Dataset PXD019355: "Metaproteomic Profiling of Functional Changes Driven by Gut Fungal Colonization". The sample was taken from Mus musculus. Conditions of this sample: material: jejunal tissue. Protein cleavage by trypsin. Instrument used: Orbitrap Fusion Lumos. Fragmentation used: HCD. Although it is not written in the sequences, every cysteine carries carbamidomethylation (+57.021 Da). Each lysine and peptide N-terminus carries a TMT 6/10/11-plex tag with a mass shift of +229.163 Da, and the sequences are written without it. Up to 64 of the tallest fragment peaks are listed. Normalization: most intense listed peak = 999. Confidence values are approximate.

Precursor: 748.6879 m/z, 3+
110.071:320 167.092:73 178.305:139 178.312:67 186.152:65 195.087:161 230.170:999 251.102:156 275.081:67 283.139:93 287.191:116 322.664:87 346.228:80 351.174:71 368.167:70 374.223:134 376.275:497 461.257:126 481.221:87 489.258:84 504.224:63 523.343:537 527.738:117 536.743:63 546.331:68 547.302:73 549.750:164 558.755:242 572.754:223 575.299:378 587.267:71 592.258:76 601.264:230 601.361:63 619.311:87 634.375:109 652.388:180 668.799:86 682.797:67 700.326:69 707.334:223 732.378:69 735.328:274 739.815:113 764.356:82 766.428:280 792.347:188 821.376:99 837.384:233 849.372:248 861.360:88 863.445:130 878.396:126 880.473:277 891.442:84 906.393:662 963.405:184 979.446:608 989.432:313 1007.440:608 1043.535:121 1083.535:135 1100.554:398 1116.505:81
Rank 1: GSSNCGGGTHGYNNEFK
How sure: confident
PTMs: only the fixed ones; Error: -0.6 ppm; Matched intensity: 79%; Cleavages seen: 16 of 16; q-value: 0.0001; Protein: Ectonucleotide pyrophosphatase/phosphodiesterase family member 3 (Enpp3, Q6DYE8); Protein positions: 473-489; Species: Mus musculus; Observed mass: 2243.042 Da; Order taken from the database: none
Ions assigned: 376.275 is y1 | 523.343 is y2 | 652.388 is y3 | 766.428 is y4 | 880.473 is y5 | 1043.535 is y6 | 1100.554 is y7 | 619.311 is y8 2+ | 287.191 is b1 | 374.223 is b2 | 461.257 is b3 | 575.299 is b4 | 735.328 is b5 | 792.347 is b6 | 849.372 is b7 | 906.393 is b8 | 1007.440 is b9 | 572.754 is b10 2+ | 601.264 is b11 2+ | 682.797 is b12 2+ | 739.815 is b13 2+ | 861.360 is b15 2+ | 634.375 is y3-H2O | 863.445 is y5-NH3 | 1083.535 is y7-NH3 | 989.432 is b9-H2O | 592.258 is b11-H2O 2+ | 346.228 is a2 | 547.302 is a4 | 707.334 is a5 | 764.356 is a6 | 821.376 is a7 | 878.396 is a8 | 979.446 is a9 | 167.092 is internal HG-CO | 195.087 is internal HG | 275.081 is internal NC | 110.071 is imm(H) | 230.170 is whole tag